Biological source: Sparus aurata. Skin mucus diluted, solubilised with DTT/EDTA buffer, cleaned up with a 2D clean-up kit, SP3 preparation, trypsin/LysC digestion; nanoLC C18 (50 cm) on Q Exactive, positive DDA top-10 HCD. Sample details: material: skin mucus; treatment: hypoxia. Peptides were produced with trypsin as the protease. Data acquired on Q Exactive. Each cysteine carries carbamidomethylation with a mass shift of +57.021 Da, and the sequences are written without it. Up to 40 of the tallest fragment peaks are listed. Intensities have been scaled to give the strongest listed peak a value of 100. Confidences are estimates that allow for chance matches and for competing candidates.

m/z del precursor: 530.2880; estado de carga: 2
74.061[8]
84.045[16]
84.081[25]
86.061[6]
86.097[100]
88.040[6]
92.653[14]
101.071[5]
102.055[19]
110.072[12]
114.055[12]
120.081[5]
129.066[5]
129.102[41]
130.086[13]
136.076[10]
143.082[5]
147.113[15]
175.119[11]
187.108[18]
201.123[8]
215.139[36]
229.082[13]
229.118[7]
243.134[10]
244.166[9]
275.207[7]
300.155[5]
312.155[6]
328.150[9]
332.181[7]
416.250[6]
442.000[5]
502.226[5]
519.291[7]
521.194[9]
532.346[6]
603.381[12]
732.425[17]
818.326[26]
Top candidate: (ac)-ADVEAASVKK 0.99
Modifications: acetylation on the N-terminus
Calculated mass: 1058.5608 Da
Mass error: +0.6 ppm
Share of listed intensity explained: 41%
Organism: Sparus aurata
What each peak is:
84.045 immonium E-H2O
84.081 immonium K-NH3
86.061 a1
88.040 immonium D
102.055 immonium E
114.055 b1
129.102 y1-H2O
130.086 y1-NH3
147.113 y1
229.082 b2
275.207 y2
300.155 a3
328.150 b3
416.250 y8++
532.346 y5
603.381 y6
732.425 y7